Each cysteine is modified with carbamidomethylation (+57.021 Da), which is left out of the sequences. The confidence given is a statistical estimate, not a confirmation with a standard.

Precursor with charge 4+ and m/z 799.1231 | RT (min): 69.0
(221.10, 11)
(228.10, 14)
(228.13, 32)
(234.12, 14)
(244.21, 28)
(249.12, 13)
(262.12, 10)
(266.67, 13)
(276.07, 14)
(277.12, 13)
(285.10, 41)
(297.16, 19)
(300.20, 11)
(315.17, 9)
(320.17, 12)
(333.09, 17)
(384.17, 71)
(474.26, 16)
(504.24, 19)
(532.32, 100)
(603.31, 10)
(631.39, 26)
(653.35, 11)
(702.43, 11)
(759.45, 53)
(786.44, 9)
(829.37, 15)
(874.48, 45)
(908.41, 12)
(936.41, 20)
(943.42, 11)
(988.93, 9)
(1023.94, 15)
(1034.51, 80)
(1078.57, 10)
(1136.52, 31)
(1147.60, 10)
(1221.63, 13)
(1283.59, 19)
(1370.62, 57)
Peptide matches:
  M(ox)HVPGEDKYWQNGVSACAICDGAVPIFR: 90%
Modifications: oxidation on M1
Mass error: +1.7 ppm
Intensity explained: 62%
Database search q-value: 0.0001
From protein: Thioredoxin reductase (EHI_155440, C4LW95)
Organism: Entamoeba histolytica
Matched peaks:
mz,ion
221.10,b2-CH4SO
228.13,int GAV
266.67,y4++
276.07,int CD
285.10,b2
315.17,int GVSA
320.17,b3-CH4SO
333.09,int CDG
384.17,b3
532.32,y4
631.39,y5
702.43,y6
759.45,y7
829.37,b14++
874.48,y8
908.41,b16++
1023.94,b18++
1034.51,y9
1147.60,y10

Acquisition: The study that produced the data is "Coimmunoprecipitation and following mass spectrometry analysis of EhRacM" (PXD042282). The sample comes from Entamoeba histolytica HM-1:IMSS. Digestion of the proteins employed trypsin. These spectra were measured on Orbitrap Fusion Lumos.